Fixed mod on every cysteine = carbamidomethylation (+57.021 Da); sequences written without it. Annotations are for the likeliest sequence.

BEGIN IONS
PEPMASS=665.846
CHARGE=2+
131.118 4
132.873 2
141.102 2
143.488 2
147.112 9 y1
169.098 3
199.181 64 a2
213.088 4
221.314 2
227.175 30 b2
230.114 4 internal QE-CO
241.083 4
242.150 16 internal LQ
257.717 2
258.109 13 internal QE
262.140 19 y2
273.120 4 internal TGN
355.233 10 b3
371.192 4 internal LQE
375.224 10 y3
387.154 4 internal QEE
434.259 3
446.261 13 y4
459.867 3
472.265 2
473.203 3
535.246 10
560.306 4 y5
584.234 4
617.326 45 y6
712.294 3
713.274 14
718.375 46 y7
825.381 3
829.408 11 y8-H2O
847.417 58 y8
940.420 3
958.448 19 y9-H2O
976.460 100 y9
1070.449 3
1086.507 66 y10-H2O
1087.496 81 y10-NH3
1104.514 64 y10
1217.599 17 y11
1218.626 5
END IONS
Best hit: ILQEETGNALDK
Estimated confidence: 0.99
Mods: none
Calculated monoisotopic mass: 1329.6776 Da
Intensity explained: 90%
Bond coverage: 11 of 11
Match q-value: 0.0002

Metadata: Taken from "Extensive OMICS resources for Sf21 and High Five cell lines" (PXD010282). Species listed for the study: Spodoptera frugiperda and Trichoplusia ni. Conditions of this sample: strain: High Five; material: cells; extract: tryptic peptides, high pH reversed-phase prefractionated; method: MaxQuant Andromeda peak list, HCD FTMS. Digestion was done with trypsin. The software merged each recognised isotope cluster into one peak at charge 1.